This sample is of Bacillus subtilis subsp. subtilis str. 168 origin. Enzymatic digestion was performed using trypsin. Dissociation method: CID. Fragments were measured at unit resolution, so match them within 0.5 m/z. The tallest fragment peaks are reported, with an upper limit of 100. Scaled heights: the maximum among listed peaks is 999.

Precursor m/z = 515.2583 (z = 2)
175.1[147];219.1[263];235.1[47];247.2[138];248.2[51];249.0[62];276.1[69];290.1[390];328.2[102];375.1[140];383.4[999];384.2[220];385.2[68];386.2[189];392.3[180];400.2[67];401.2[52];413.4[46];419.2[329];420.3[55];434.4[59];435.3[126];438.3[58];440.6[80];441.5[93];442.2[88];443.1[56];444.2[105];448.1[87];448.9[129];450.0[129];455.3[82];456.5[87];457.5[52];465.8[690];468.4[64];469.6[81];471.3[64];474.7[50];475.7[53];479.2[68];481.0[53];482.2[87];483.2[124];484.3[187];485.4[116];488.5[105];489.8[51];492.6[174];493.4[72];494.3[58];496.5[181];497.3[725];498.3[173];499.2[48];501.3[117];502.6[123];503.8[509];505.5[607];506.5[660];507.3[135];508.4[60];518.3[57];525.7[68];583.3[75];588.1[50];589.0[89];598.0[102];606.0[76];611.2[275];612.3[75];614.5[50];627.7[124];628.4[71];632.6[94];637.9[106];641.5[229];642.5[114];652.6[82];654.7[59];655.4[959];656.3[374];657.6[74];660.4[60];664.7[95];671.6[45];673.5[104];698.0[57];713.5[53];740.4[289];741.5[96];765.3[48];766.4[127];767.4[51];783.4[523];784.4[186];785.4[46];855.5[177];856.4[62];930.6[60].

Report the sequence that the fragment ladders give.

Neutral precursor mass: 1028.502 Da, from m/z 515.2583 at charge 2+.

The y ions, taken from the C-terminus, build up from water plus a proton (19.018):
y1 175.1: +156.1 = R
y2 290.1: +115.0 = D
y3 419.2: +129.1 = E
y4 518.3: +99.1 = V
y5 655.4: +137.1 = H
y6 783.4: +128.0 = K/Q
Gap from the last y ion to MH+: 246.1 = a gap that could be D + M, or F + V, or M(+15.99) + V

b ladder, starting at 1.007 for a proton, read from the N-terminus:
b2 247.2: +246.2 = a gap that could be D + M, or F + V, or M(+15.99) + V
b3 375.1: +127.9 = K/Q
b? 740.4: +365.3 = an unresolved gap
b? 855.5: +115.1 = D
Gap between the last b ion and the whole peptide (MH+, less water): 156.0 = R

Together the steps give <gap 246.2>(K/Q)HVEDR, with each open stretch written as its mass.

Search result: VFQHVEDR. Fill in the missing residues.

246.2: VF, 246.137 by calculation
Peptide mass: 1028.504 Da (calculated).

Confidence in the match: secure
Fragment annotation: 655.4 (y5) | 465.8 (y7²⁺) | 506.5 (precursor-H2O²⁺) | 783.4 (y6) | 290.1 (y2) | 656.3 (y5 M+1) | 419.2 (y3) | 740.4 (b6) | 219.1 (a2) | 484.3 (a4) | 784.4 (y6 M+1) | 392.3 (y6²⁺) | 855.5 (b7) | 175.1 (y1) | 375.1 (b3) | 247.2 (b2) | 766.4 (y6-NH3) | 328.2 (y5²⁺) | 741.5 (b6 M+1) | 856.4 (b7 M+1) | 518.3 (y4) | 420.3 (y3 M+1) | 767.4 (y6-NH3 M+1) | 765.3 (y6-H2O)